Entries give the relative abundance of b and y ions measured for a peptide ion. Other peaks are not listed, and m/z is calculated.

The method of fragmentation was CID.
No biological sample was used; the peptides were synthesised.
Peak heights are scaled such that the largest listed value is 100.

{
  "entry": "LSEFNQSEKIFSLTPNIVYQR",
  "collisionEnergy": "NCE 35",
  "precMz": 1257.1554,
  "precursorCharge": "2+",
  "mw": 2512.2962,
  "MZ": [466.241,565.309,678.393,719.336,789.954,792.436,806.368,889.489,897.991,918.462,935.411,962.020,975.004,990.537,1019.042,1063.505,1092.576,1103.621,1157.097,1176.589,1190.653,1200.613,1323.658,1337.721,1410.690,1450.805,1523.774,1578.900,1624.822,1707.943,1794.975,1835.917,1923.033,1949.001],
  "y": [6,8,3,3,3,2,2,100,1,6,7,1,1,69,3,9,17,21,8,42,57,5,21,95,6,41,17,27,23,10,16,1,2,4],
  "ion": ["y3","y4","y5","b6","y13²⁺","y6","b7","y7","y15²⁺","b16²⁺","b8","y16²⁺","b17²⁺","y8","y17²⁺","b9","y18²⁺","y9","y19²⁺","b10","y10","y20²⁺","b11","y11","b12","y12","b13","y13","b14","y14","y15","b16","y16","b17"]
}

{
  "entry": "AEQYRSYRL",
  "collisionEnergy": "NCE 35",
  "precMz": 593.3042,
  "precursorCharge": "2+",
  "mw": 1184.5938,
  "MZ": [493.264,527.757,538.298,648.310,898.405],
  "y": [100,38,31,8,15],
  "ion": ["y7²⁺","b8²⁺","y4","b5","b7"]
}

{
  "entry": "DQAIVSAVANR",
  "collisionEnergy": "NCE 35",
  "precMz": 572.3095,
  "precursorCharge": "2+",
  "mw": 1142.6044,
  "MZ": [175.119,244.093,289.162,315.130,360.199,428.214,459.267,514.796,527.282,530.305,614.314,617.337,685.352,716.405,784.420,829.489,855.457,900.526,969.500],
  "y": [1,19,14,50,26,47,24,3,31,18,9,56,19,100,17,21,13,24,2],
  "ion": ["y1","b2","y2","b3","y3","b4","y4","y10²⁺","b5","y5","b6","y6","b7","y7","b8","y8","b9","y9","b10"]
}

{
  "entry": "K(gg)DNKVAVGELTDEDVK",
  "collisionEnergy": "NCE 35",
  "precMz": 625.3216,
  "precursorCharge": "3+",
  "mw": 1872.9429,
  "MZ": [236.611,246.181,300.659,303.142,350.193,358.172,361.208,385.711,410.208,435.246,463.756,472.215,474.730,490.251,503.240,528.278,552.775,584.820,588.293,600.310,605.278,635.344,637.827,692.857,699.378,701.875,706.325,757.378,758.896,770.416,814.892,816.410,819.409,864.426,869.484,926.505,948.452,1005.474,1055.548,1104.542,1168.632],
  "y": [3,18,2,1,7,8,4,24,6,38,20,6,3,11,14,80,11,100,29,13,70,13,4,16,11,4,86,14,9,33,45,16,43,38,32,7,18,39,7,5,1],
  "ion": ["b3²⁺","y2","b4²⁺","y5²⁺","b5²⁺","b2","y3","b6²⁺","y7²⁺","b7²⁺","b8²⁺","b3","y8²⁺","y4","y9²⁺","b9²⁺","y10²⁺","b10²⁺","y11²⁺","b4","y5","b11²⁺","y12²⁺","b12²⁺","b5","y13²⁺","y6","b13²⁺","y14²⁺","b6","b14²⁺","y15²⁺","y7","b15²⁺","b7","b8","y8","y9","b9","y10","b10"]
}

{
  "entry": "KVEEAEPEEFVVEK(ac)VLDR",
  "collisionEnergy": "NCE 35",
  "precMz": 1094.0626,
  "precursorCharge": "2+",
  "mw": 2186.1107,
  "MZ": [357.213,403.230,486.256,502.298,557.293,672.404,686.336,751.398,783.388,801.446,900.515,912.431,949.493,980.481,999.583,1030.015,1041.474,1146.652,1188.542,1275.694,1287.610,1386.679,1404.737,1501.790,1515.721,1630.832,1685.827,1701.869,1784.895,1830.912,1959.955],
  "y": [2,2,2,4,4,7,23,2,3,10,13,4,1,2,10,5,6,14,3,8,6,8,4,100,3,12,3,8,2,3,2],
  "ion": ["b3","y3","b4","y4","b5","y5","b6","y12²⁺","b7","y6","y7","b8","b16²⁺","y16²⁺","y8","y17²⁺","b9","y9","b10","y10","b11","b12","y11","y12","b13","y13","b14","y14","b15","y15","y16"]
}